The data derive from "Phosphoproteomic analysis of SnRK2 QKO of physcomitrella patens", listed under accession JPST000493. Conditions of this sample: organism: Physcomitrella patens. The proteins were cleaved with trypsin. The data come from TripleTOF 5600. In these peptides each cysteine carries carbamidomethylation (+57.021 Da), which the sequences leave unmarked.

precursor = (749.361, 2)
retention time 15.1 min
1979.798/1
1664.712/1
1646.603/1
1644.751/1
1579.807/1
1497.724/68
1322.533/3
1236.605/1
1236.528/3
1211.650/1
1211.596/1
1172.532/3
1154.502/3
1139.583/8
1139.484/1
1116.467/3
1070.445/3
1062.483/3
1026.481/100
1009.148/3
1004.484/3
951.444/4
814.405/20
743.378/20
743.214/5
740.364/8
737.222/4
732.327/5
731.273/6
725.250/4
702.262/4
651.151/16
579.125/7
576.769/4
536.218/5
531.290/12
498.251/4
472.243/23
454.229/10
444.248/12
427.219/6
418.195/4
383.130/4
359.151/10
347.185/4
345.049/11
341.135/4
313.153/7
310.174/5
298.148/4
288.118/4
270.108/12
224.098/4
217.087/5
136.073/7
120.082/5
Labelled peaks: 531.290 y4, 743.378 y6, 814.405 y7, 1026.481 y9, 1139.583 y10, 288.118 b3, 359.151 b4, 472.243 b5, 270.108 b3-H2O, 454.229 b5-H2O, 444.248 a5, 740.364 p-H2O(2+), 1497.724 p
Likeliest peptide: ESAALPDAPDIENR [90%]
Modifications: none
Theoretical neutral mass: 1496.7107 Da
Intensity explained: 63%
Bonds covered: 6 of 13
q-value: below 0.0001
Precursor neutral mass: 1496.707 Da
Order not fixed by the main ion series: E1-A3, P6-D7, P9-D10, I11-R14